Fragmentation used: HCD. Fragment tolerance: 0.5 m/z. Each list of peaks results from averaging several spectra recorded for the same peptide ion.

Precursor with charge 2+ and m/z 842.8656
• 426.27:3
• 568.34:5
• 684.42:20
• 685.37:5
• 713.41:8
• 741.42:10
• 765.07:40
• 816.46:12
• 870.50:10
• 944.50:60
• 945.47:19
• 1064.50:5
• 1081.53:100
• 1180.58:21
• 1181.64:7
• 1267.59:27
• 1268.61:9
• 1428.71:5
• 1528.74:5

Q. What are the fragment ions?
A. y(5) at 684.42, y(7) at 944.50, y(8) at 1081.53, y(9) at 1180.58, y(10) at 1267.59, y(12) at 1528.74, y(12)++ at 765.07, b(7) at 741.42, b(8) at 870.50, y(8)-NH3 at 1064.50, a(7) at 713.41, y(5) 13C at 685.37, y(7) 13C at 945.47, y(9) 13C at 1181.64, y(10) 13C at 1268.61

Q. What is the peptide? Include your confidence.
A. GVTC[Carbamidomethyl]SVHEMSMYQR - 0.99

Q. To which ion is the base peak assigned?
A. That's y(8) at m/z 1081.53, in other words the last 8 residues (HEMSMYQR), charge 1+.

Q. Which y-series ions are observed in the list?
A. y5, y7, y8, y9, y10 and y12.